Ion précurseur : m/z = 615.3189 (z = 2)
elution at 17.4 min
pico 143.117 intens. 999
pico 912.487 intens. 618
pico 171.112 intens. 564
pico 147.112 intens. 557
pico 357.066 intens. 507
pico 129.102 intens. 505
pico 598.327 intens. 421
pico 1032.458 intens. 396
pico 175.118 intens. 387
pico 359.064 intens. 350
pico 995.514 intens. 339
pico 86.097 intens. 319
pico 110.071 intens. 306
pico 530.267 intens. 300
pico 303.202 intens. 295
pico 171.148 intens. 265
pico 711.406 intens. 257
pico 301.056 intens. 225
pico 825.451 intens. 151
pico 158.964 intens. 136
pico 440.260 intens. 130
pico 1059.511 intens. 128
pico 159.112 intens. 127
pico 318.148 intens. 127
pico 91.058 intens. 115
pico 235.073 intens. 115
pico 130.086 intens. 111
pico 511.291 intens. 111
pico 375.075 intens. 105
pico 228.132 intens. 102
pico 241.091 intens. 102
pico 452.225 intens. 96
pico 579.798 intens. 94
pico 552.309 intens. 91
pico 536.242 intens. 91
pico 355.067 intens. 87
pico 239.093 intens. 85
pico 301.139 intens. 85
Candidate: AVM(+15.99)SNLSAHGVK - 99%
Monoisotopic mass: 1228.6234 Da
Precursor error: -0.1 ppm
Matched intensity: 63%
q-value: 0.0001
Protein: Stalled ribosome sensor GCN1 (GCN1, Q92616)
Location: 1485-1496
Taxon: Homo sapiens
Peak identities:
immonium L/I 86.097
immonium H 110.071
y1-H2O 129.102
y1-NH3 130.086
a2 143.117
y1 147.112
b2 171.112
internal-NL 228.132
internal-M(+15.99)S 235.073
y3 303.202
b3 318.148
y4 440.260
y5 511.291
y10²⁺ 530.267
y11²⁺ 579.798
y6 598.327
y7 711.406
y8 825.451
y9 912.487
y10 1059.511

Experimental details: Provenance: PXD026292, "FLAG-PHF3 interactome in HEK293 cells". The analysed material came from Homo sapiens. Sample details: strain: HEK293T; material: cells (anti-FLAG immunoprecipitate); treatment: empty vector control; time: 48 h after transfection; extract: glycine eluate, trypsin digest. Digestion: trypsin. Spectra from Q Exactive, fragmentation method HCD.